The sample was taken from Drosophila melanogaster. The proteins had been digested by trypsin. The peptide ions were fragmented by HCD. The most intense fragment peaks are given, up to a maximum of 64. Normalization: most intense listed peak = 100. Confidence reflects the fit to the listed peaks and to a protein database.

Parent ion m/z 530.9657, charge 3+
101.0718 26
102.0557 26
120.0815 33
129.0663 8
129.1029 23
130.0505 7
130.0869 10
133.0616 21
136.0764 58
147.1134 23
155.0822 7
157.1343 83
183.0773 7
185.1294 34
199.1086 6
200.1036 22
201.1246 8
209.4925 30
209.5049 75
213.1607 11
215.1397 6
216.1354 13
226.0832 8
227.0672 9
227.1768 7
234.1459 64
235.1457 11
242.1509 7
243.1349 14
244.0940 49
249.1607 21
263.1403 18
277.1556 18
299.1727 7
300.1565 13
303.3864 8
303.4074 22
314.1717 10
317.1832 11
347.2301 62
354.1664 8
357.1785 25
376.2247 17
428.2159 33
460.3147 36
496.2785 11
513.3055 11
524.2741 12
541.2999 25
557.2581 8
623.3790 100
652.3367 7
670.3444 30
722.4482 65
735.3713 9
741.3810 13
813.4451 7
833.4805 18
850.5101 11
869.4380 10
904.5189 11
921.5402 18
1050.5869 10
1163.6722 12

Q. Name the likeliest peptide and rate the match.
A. ALDQLEAQVYILSK (prob. 99%)

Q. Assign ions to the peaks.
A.
147.1134,y1 +K
234.1459,y2 +S
347.2301,y3 +L
460.3147,y4 +I
623.3790,y5 +Y
722.4482,y6 +V
850.5101,y7 +Q
921.5402,y8 +A
1050.5869,y9 +E
1163.6722,y10 +L
185.1294,b2 +AL
300.1565,b3 +D
428.2159,b4 +Q
541.2999,b5 +L
670.3444,b6 +E
741.3810,b7 +A
869.4380,b8 +Q
129.1029,y1-H2O
130.0869,y1-NH3
216.1354,y2-H2O
833.4805,y7-NH3
904.5189,y8-NH3
524.2741,b5-NH3
652.3367,b6-H2O
157.1343,a2
513.3055,a5
200.1036,int(AQ)
201.1246,int(LS)
215.1397,int(LE-CO)
227.1768,int(IL)
235.1457,int(VY-CO)
242.1509,int(QL)
243.1349,int(LE)
244.0940,int(DQ)
249.1607,int(YI-CO)
263.1403,int(VY)
277.1556,int(YI)
299.1727,int(AQV)
314.1717,int(LEA)
357.1785,int(LDQ)
376.2247,int(VYI)
101.0718,Q immonium
102.0557,E immonium
136.0764,Y immonium

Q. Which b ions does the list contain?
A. b2, b3, b4, b5, b6, b7 and b8.

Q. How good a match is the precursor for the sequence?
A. We calculate m/z 530.9628, so the error is +5.5 ppm.